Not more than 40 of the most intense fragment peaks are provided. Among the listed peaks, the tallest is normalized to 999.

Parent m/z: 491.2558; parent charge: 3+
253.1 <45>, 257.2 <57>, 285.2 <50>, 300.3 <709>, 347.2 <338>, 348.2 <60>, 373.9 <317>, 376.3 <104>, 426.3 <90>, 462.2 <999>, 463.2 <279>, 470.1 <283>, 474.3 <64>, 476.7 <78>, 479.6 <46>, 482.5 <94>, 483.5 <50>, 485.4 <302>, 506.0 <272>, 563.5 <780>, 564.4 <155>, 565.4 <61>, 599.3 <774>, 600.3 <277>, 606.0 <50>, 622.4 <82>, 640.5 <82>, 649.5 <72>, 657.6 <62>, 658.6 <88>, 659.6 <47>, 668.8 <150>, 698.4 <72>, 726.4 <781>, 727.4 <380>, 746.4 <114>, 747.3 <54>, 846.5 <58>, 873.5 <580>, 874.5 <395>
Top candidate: (+229.16)-LYGYFHDATR, 0.99
Mods: a TMT 6/10/11-plex tag on the N-terminus | Formula: C66[13C]4H99N16[15N]O18 | Calculated monoisotopic mass: 1470.7459 Da | Precursor mass error: -0.2 ppm | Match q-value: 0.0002 | From protein: Aurora kinase A (AURKA, O14965)
Assigned peaks:
253.1 <45> "unknown", 257.2 <57> "unknown", 285.2 <50> "unknown", 300.3 <709> "y5^2", 347.2 <338> "y3", 348.2 <60> "unknown", 373.9 <317> "y6^2", 376.3 <104> "unknown", 426.3 <90> "unknown", 462.2 <999> "y4", 463.2 <279> "y4 M+1", 470.1 <283> "unknown", 474.3 <64> "unknown", 476.7 <78> "unknown", 479.6 <46> "unknown", 482.5 <94> "unknown", 483.5 <50> "unknown", 485.4 <302> "p-H2O^3", 506.0 <272> "b6^2", 563.5 <780> "b7^2", 564.4 <155> "unknown", 565.4 <61> "unknown", 599.3 <774> "y5", 600.3 <277> "y5 M+1", 606.0 <50> "unknown", 622.4 <82> "unknown", 640.5 <82> "b9-H2O^2", 649.5 <72> "b9^2", 657.6 <62> "unknown", 658.6 <88> "unknown", 659.6 <47> "unknown", 668.8 <150> "unknown", 698.4 <72> "a4", 726.4 <781> "b4", 727.4 <380> "b4 M+1", 746.4 <114> "y6", 747.3 <54> "y6 M+1", 846.5 <58> "unknown", 873.5 <580> "b5", 874.5 <395> "b5 M+1"

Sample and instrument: The sample analysed here came from Homo sapiens. The digest was prepared with trypsin. Spectra were recorded on Orbitrap Fusion Lumos using CID fragmentation. MS2 resolution: low (0.5 m/z tolerance).